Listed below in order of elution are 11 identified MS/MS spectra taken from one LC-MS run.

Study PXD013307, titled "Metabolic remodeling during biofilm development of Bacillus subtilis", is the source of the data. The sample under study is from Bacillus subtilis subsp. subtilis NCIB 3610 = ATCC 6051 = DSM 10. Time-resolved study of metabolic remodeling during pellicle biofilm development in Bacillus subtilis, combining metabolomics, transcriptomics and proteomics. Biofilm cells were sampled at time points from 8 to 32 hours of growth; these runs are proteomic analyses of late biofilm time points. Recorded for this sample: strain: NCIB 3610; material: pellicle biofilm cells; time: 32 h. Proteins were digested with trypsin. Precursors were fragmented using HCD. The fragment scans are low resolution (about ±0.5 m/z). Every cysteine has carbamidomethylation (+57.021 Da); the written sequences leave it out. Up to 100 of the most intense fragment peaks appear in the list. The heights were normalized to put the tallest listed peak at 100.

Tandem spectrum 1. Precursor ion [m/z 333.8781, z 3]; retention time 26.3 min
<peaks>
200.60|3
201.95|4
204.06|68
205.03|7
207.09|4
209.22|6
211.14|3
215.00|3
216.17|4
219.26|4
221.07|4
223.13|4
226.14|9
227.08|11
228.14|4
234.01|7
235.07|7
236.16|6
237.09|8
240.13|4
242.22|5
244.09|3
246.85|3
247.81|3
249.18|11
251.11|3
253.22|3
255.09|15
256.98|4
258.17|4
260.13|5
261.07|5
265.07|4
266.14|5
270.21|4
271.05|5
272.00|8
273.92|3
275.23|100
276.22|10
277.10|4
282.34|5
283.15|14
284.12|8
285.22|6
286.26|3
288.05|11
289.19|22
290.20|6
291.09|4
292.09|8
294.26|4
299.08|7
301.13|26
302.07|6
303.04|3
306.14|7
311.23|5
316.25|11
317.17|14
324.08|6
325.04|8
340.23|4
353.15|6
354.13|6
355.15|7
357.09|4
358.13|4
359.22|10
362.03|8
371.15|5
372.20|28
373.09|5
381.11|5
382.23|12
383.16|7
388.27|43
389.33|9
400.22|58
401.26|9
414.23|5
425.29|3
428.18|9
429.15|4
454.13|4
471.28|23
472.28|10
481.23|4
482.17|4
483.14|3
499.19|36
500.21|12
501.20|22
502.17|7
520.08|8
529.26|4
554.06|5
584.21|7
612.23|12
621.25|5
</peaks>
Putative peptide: KGDVVLIAGK
ID confidence: confident
Assigned peaks: 204.06 [y2], 275.23 [y3], 283.15 [b3-H2O], 301.13 [b3], 382.23 [b4-H2O], 388.27 [y4], 389.33 [y4 iso1], 400.22 [b4], 401.26 [b4 iso1], 499.19 [b5], 500.21 [b5 iso1], 501.20 [y5], 502.17 [y5 iso1], 612.23 [b6]

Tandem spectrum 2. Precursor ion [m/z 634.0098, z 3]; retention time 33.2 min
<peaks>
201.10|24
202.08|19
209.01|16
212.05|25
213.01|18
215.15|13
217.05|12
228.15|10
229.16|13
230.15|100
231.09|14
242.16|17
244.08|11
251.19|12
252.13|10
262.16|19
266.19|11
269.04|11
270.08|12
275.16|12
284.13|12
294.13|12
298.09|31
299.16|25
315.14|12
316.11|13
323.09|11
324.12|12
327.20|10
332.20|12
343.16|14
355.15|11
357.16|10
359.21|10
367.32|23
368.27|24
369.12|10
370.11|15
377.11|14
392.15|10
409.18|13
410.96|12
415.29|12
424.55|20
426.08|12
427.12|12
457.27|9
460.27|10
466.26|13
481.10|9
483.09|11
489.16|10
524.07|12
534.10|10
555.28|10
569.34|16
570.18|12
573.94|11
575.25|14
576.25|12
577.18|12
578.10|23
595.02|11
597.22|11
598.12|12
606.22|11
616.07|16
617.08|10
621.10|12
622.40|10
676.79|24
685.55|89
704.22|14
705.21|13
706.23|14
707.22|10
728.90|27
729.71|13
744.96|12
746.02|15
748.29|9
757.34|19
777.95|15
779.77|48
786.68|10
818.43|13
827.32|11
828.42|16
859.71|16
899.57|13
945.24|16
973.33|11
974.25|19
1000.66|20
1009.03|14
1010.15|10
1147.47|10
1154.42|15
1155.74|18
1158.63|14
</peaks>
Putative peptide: DNITSPNGTTAAGLQALKK
ID confidence: confident
Assigned peaks: 212.05 [b2-H2O], 230.15 [b2], 275.16 [y2], 343.16 [b3], 685.55 [y14^2], 728.90 [y15^2], 757.34 [y7 or b16^2], 779.77 [y16^2], 828.42 [y8], 899.57 [y9], 1000.66 [y10], 1158.63 [y12]

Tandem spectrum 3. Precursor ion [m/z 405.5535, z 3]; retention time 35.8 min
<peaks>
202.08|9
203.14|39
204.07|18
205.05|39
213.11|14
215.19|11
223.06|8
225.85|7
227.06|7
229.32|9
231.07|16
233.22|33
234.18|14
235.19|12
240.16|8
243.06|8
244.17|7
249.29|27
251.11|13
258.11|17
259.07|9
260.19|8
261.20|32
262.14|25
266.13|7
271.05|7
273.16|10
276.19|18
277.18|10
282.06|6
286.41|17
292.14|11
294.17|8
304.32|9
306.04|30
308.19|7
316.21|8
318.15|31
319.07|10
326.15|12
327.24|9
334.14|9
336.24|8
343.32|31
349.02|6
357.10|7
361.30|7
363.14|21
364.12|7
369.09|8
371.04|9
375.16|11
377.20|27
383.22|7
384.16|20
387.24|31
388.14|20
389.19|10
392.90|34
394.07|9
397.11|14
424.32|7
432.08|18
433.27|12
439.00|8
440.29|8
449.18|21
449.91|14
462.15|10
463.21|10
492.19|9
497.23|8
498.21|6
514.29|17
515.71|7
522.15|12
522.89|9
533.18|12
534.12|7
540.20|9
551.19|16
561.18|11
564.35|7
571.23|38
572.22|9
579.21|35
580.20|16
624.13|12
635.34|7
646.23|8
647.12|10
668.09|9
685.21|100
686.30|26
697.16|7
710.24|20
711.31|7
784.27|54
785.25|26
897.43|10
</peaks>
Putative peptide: LGFLVNGHAMR
ID confidence: confident
Assigned peaks: 306.04 [y2], 318.15 [b3], 343.32 [y6^2], 377.20 [y3], 392.90 [y7^2], 449.18 [y8^2], 522.89 [y9^2], 551.19 [y10^2], 571.23 [y5], 572.22 [y5 iso1], 685.21 [y6], 686.30 [y6 iso1], 784.27 [y7], 785.25 [y7 iso1], 897.43 [y8]

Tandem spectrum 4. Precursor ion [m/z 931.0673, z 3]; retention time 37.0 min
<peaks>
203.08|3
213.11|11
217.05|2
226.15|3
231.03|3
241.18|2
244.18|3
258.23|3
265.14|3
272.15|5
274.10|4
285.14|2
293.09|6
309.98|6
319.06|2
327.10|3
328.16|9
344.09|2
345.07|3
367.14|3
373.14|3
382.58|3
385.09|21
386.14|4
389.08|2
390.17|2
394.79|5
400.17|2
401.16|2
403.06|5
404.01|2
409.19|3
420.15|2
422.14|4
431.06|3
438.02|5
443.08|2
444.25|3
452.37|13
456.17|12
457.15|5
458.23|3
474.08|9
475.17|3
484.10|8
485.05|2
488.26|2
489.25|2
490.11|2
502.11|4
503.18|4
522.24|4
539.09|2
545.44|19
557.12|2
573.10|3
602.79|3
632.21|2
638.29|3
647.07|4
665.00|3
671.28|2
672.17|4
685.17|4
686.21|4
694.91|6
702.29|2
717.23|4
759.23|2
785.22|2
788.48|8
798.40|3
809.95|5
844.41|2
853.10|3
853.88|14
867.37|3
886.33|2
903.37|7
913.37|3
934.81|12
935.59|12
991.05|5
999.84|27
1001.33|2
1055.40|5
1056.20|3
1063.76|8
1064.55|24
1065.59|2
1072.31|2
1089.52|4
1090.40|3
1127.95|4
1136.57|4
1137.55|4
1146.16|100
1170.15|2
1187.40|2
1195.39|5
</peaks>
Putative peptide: ETDGVYEEYSTELADADDREAQER
ID confidence: confident
Assigned peaks: 203.08 [a2], 213.11 [b2-H2O], 231.03 [b2], 328.16 [b3-H2O], 385.09 [b4-H2O], 386.14 [b4-H2O iso1], 403.06 [b4], 404.01 [b4 iso1], 452.37 [y7^2], 474.08 [a5], 484.10 [b5-H2O], 485.05 [b5-H2O iso1], 502.11 [b5], 545.44 [y9^2], 632.21 [y5], 694.91 [y12^2], 788.48 [y6], 853.88 [y15^2], 903.37 [y7], 934.81 [y16^2], 999.84 [y17^2], 1089.52 [y9], 1090.40 [y9 iso1]

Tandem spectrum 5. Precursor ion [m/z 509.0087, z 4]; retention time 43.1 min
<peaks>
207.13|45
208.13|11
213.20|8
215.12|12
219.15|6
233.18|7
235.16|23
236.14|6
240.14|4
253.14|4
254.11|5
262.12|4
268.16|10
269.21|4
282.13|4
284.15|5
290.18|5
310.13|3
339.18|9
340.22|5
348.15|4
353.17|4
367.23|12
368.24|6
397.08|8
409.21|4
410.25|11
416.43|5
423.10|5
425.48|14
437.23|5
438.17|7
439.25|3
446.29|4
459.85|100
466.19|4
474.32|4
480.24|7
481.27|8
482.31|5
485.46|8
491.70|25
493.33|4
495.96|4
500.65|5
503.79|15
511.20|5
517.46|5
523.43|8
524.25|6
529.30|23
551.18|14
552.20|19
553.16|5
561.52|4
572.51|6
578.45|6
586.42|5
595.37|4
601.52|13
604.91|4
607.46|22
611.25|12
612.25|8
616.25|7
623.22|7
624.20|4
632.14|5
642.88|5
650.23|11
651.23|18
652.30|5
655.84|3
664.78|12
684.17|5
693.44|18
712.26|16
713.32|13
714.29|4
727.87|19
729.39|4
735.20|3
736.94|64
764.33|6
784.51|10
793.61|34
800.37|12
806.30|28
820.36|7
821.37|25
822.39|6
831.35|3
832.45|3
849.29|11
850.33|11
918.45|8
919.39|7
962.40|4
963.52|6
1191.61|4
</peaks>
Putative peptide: DVSFISGHDLLHTSVYSR
ID confidence: confident
Assigned peaks: 215.12 [b2], 262.12 [y2], 284.15 [b3-H2O], 425.48 [y7^2 or y3], 529.30 [y14^3 or y9-H2O^2], 611.25 [y5], 664.78 [y11^2], 712.26 [y6], 831.35 [y7-H2O], 849.29 [y7], 962.40 [y8]

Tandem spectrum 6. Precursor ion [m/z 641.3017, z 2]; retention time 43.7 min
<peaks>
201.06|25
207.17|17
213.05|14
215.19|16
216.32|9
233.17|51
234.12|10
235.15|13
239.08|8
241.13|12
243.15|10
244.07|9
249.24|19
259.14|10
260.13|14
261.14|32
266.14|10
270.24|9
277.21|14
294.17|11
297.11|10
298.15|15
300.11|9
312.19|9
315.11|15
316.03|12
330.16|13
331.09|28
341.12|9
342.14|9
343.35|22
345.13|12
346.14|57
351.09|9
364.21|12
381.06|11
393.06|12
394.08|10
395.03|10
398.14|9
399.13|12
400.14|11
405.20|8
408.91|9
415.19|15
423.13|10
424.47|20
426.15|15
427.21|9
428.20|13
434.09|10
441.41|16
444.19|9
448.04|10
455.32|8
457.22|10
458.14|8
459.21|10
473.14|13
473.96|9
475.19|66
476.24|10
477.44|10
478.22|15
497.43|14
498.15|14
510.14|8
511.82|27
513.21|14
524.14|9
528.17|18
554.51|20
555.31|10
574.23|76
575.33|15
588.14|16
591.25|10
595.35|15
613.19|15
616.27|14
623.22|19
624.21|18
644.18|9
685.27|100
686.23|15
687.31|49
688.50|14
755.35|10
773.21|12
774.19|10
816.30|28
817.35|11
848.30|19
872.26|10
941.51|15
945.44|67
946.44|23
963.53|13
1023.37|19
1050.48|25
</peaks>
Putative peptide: [Acetyl]-MYPYPNEIGR
ID confidence: confident
Assigned peaks: 345.13 [y3], 434.09 [b3], 588.14 [y5], 685.27 [y6], 686.23 [y6 iso1], 848.30 [y7], 945.44 [y8], 946.44 [y8 iso1]

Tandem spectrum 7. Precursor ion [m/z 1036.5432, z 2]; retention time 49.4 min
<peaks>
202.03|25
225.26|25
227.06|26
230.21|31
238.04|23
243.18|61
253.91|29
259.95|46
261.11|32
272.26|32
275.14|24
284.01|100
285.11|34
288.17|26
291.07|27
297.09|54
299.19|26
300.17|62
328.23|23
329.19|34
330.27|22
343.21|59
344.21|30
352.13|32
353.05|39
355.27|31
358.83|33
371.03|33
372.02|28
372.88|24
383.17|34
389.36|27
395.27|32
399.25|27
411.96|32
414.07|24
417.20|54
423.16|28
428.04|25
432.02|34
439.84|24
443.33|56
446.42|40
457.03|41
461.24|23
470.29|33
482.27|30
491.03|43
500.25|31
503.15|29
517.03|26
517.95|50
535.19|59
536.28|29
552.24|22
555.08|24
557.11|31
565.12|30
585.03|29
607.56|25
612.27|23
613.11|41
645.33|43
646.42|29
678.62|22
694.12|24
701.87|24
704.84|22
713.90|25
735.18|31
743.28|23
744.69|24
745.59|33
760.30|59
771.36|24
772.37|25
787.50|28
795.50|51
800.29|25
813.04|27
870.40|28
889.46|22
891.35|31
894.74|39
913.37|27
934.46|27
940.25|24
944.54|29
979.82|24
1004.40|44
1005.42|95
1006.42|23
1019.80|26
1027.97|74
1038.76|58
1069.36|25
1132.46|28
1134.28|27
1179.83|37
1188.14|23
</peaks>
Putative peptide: ELGALTHFAKPFDIDEIR
ID confidence: confident
Assigned peaks: 243.18 [b2], 272.26 [a3], 288.17 [y2], 300.17 [b3], 353.05 [b4-H2O], 371.03 [b4], 399.25 [y3-H2O], 417.20 [y3], 645.33 [y5], 743.28 [y6-NH3], 760.30 [y6], 889.46 [y7-H2O], 1004.40 [y8], 1132.46 [y9]

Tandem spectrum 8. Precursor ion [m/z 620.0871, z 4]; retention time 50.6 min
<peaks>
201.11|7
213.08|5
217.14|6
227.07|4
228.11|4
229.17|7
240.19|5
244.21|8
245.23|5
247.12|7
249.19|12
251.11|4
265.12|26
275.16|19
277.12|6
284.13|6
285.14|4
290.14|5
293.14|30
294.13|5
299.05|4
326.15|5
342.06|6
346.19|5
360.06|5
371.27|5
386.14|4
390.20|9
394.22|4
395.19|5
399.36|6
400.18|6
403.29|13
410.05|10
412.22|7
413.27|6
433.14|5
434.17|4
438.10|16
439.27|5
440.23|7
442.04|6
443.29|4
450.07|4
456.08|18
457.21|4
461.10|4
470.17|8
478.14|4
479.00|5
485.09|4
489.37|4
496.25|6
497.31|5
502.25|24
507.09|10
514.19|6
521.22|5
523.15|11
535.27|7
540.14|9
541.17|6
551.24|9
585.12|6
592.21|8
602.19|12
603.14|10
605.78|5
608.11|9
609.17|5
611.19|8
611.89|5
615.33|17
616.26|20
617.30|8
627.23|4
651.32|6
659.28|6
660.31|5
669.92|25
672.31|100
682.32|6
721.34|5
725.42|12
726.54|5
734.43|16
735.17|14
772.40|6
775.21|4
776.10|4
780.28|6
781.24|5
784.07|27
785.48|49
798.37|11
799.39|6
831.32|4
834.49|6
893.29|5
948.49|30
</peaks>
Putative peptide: TPLTTINGLVEGLNSHTIPEDKK
ID confidence: confident
Assigned peaks: 275.16 [y2], 390.20 [y3], 502.25 [y4-NH3], 514.19 [b5], 523.15 [y14^3], 616.26 [y5], 617.30 [y5 iso1], 627.23 [b6], 669.92 [y12^2], 725.42 [y13-H2O^2], 734.43 [y13^2], 784.07 [y14^2], 798.37 [b8], 799.39 [b8 iso1]

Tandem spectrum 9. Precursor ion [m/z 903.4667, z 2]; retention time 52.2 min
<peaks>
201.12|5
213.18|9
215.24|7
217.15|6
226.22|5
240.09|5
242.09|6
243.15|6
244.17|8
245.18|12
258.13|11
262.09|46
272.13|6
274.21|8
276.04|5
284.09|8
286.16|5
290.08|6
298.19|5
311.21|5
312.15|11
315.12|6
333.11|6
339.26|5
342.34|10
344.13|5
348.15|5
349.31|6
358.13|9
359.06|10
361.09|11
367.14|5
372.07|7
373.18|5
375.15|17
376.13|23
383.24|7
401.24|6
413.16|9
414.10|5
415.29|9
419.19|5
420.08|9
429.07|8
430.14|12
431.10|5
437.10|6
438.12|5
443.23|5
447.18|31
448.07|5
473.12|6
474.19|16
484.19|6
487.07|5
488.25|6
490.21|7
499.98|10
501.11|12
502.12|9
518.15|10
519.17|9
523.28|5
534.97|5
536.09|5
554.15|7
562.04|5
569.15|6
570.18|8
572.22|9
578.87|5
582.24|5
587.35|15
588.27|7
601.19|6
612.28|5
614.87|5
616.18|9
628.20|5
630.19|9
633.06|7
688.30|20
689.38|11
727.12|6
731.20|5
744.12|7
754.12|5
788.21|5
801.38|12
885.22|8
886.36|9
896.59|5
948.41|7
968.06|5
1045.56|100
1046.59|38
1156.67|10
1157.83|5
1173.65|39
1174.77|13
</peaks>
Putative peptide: NM[Oxidation]NAADQPFLTIVTVR
ID confidence: confident
Assigned peaks: 262.09 [b2], 274.21 [y2], 348.15 [a3], 358.13 [y3-NH3 or b3-H2O], 359.06 [b3-NH3], 375.15 [y3], 376.13 [b3], 419.19 [a4], 429.07 [b4-H2O], 430.14 [b4-NH3], 431.10 [b4-NH3 iso1], 447.18 [b4], 448.07 [b4 iso1], 474.19 [y4], 490.21 [a5], 501.11 [b5-NH3], 518.15 [b5], 587.35 [y5], 588.27 [y5 iso1], 616.18 [b6-NH3], 688.30 [y6], 689.38 [y6 iso1], 801.38 [y7], 1045.56 [y9], 1046.59 [y9 iso1], 1156.67 [y10-NH3], 1157.83 [y10-NH3 iso1], 1173.65 [y10], 1174.77 [y10 iso1]

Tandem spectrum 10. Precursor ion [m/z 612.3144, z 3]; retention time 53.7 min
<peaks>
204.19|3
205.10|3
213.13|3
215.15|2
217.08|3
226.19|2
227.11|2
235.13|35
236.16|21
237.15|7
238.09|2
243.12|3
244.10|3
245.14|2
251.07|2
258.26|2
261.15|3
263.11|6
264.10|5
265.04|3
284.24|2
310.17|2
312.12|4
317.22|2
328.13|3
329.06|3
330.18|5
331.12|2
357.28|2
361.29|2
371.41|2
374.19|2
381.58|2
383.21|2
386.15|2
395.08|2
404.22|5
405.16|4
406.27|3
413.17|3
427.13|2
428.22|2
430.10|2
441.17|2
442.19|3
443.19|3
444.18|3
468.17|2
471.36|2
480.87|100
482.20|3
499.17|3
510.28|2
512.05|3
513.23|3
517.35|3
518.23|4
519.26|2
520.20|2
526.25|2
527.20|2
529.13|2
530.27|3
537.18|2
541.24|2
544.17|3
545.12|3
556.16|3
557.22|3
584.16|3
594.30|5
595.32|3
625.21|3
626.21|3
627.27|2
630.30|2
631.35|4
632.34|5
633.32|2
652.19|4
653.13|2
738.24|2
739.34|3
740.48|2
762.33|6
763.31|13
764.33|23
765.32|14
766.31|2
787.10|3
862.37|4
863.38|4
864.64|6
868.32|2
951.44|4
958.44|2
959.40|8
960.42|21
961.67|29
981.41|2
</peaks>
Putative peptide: IVPVDTMQDAIDYLNK
ID confidence: fairly confident
Assigned peaks: 213.13 [b2], 261.15 [y2], 537.18 [y4], 625.21 [b6], 652.19 [y5], 653.13 [y5 iso1], 763.31 [y13^2], 951.44 [y8]

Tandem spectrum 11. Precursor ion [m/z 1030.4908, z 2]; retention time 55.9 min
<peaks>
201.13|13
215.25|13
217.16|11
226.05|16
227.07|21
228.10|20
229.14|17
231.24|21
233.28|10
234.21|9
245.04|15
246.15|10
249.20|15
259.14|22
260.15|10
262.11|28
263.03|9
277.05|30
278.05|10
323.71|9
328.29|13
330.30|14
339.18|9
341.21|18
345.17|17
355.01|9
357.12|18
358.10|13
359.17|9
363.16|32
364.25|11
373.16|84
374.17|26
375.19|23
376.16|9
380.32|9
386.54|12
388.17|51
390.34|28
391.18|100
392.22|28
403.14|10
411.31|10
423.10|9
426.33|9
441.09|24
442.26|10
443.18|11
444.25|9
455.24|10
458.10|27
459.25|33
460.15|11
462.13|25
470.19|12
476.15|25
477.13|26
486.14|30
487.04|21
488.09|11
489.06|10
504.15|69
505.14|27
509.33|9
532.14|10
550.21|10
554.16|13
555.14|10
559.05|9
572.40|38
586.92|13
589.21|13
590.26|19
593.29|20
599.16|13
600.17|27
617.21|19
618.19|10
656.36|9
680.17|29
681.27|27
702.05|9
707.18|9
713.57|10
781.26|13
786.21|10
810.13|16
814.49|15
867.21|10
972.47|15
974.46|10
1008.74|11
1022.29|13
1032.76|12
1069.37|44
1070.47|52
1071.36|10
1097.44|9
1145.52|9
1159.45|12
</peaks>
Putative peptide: EFNLILTCPYESMVTDK
ID confidence: confident
Assigned peaks: 245.04 [y2-NH3], 262.11 [y2], 277.05 [b2], 363.16 [y3], 364.25 [y3 iso1], 373.16 [b3-H2O], 374.17 [b3-H2O iso1], 391.18 [b3], 392.22 [b3 iso1], 462.13 [y4], 476.15 [a4], 486.14 [b4-H2O], 504.15 [b4], 505.14 [b4 iso1], 593.29 [y5], 599.16 [b5-H2O], 600.17 [b5-NH3], 617.21 [b5], 680.17 [y6], 972.47 [y8], 1069.37 [y9], 1070.47 [b9-H2O], 1071.36 [b9-H2O iso1]